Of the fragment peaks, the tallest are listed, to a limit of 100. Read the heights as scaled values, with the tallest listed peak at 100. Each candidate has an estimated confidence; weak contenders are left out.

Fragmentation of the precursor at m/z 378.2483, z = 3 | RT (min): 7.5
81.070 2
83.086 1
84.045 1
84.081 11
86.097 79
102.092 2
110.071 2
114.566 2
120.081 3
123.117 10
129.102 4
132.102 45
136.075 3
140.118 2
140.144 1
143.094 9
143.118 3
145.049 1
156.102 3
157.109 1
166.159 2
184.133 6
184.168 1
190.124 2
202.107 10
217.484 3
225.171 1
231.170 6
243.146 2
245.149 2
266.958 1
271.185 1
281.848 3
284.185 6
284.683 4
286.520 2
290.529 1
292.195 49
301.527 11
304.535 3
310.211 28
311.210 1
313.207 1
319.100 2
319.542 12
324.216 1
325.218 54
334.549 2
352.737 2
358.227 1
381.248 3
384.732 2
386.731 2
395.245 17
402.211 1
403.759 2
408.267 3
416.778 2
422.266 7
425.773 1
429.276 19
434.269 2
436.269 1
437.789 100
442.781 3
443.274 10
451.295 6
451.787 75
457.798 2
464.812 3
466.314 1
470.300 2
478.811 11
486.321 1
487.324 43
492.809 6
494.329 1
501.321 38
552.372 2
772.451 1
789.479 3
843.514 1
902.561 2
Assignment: RRKKYGIVL
Match confidence: 95%
Mods: none
Theoretical neutral mass: 1131.7240 Da
Bond coverage: 4 of 8
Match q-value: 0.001
Observed mass: 1131.723 Da
What each peak is:
86.097 Imm-L/I
451.787 b7(2+)
132.102 y1
501.321 b8(2+)
395.245 b6(2+)
84.081 Imm-K-NH3
443.274 b7-NH3(2+)
492.809 b8-NH3(2+)
231.170 y2
136.075 Imm-Y
442.781 b7-H2O(2+)
789.479 b6
902.561 b7
552.372 b4-NH3
386.731 b6-NH3(2+)
772.451 b6-NH3
157.109 b2(2+)
313.207 b2

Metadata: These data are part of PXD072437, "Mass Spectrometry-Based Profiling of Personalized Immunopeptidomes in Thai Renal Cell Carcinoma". The sample analysed here came from Homo sapiens. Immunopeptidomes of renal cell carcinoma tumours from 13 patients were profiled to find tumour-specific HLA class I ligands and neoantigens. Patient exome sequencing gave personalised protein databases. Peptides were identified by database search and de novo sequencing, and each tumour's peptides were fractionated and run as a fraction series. Experimental condition: material: kidney tumour tissue; clinical group: renal cell carcinoma; extract: HLA class I immunopeptides (W6/32 immunoprecipitation); fraction: 3. Note that the peptides were measured with no protease digestion. Measured on Q Exactive HF.